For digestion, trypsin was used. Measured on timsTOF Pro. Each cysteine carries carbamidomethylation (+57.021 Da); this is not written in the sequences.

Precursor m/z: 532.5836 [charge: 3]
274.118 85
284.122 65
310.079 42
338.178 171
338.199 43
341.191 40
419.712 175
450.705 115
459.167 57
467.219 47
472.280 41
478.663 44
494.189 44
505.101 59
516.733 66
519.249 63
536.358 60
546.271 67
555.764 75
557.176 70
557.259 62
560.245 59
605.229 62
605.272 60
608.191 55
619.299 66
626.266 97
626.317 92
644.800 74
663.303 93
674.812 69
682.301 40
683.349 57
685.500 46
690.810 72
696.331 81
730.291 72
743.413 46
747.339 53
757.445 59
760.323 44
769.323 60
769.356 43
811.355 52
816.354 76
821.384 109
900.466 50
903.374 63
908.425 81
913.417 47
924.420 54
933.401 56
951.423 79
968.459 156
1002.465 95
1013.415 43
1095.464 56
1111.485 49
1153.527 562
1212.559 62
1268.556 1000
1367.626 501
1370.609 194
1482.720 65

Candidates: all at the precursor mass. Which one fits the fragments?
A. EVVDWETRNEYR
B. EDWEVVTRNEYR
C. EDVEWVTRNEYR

(A)

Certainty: 0.90
Assigned peaks: 1268.556 (y9), 1153.527 (y8), 1367.626 (y10), 419.712 (y6 2+), 338.178 (y2), 821.384 (y6-NH3), 626.266 (y9-NH3 2+), 1111.485 (b9-H2O), 467.219 (y3)